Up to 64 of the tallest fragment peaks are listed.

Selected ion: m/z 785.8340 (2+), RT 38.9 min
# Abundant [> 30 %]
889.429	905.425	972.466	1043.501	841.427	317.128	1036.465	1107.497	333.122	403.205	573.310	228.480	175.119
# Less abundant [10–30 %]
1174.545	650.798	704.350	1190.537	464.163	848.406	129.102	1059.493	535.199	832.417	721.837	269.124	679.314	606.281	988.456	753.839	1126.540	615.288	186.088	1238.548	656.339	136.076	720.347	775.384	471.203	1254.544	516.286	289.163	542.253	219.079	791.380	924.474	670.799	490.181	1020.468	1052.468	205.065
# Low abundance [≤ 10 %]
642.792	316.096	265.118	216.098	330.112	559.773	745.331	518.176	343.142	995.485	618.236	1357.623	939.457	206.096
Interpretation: M[Oxidation]GQMAMGGAM[Oxidation]GINNR
Probability correct: 75%
Competing matches: M[Oxidation]GQMAM[Oxidation]GGAMGINNR (confidence 25%)
The peaks do not settle the modification site.
Annotation (first sequence): 175.119 y(1); 186.088 internal GGA; 205.065 b(2); 269.124 b(3)-CH4SO; 289.163 y(2); 316.096 b(3)-NH3; 317.128 internal GQM; 333.122 b(3); 403.205 y(3); 464.163 b(4); 471.203 b(5)-CH4SO; 516.286 y(4); 518.176 b(5)-NH3; 535.199 b(5); 573.310 y(5); 720.347 y(6); 753.839 parent-CH4SO^2; 791.380 y(7); 841.427 y(9)-CH4SO; 848.406 y(8); 905.425 y(9); 972.466 y(10)-CH4SO; 1036.465 y(10); 1043.501 y(11)-CH4SO; 1107.497 y(11); 1174.545 y(12)-CH4SO; 1238.548 y(12)

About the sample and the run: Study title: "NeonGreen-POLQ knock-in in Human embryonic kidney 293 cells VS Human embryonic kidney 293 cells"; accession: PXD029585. The analysed material came from Homo sapiens. Recorded for this sample: strain: HEK-293T; material: nuclear extract; extract: mNeonGreen-Trap immunoprecipitation. Protease for the digest: trypsin. Note that the data were acquired on Orbitrap Exploris 480 with HCD fragmentation.